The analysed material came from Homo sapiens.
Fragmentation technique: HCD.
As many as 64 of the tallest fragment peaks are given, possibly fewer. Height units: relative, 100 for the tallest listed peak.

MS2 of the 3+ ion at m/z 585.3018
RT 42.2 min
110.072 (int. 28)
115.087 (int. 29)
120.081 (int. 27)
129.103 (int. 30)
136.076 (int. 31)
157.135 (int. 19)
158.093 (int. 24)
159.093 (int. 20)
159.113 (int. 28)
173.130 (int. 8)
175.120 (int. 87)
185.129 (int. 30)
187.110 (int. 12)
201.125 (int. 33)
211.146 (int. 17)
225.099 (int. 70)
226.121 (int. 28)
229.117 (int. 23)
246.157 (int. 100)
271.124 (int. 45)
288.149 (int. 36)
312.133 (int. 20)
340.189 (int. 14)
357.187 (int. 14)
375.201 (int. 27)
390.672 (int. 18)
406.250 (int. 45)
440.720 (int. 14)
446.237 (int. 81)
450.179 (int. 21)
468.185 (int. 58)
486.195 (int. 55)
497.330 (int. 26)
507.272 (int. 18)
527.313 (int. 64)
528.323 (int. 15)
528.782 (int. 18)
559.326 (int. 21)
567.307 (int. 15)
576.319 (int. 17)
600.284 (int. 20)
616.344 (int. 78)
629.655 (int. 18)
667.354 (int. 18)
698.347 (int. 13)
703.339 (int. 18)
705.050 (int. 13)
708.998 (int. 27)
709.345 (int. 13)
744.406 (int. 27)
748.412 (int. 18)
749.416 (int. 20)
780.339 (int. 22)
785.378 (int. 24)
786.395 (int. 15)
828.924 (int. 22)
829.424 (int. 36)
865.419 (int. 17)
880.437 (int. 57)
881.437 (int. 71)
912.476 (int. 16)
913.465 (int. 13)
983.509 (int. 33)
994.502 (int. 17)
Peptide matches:
1. PSEDRLPSQQGLAEAR (99%)
Precursor mass error: +4.6 ppm; Share of listed intensity explained: 30%; Species: Homo sapiens; Measured neutral mass: 1752.884 Da; Residues the ladder does not order: S2-L6, P7-Q9
Assigned peaks: 246.16 = y2, 175.12 = y1, 446.24 = y4, 616.34 = y6, 829.42 = y15^2 isotope, 744.41 = y7, 375.20 = y3, 158.09 = y1-NH3, 828.92 = y15^2, 559.33 = y5, 528.78 = y10^2, 865.42 = b8-NH3, 576.32 = y11-H2O^2, 357.19 = y3-H2O, 698.35 = b6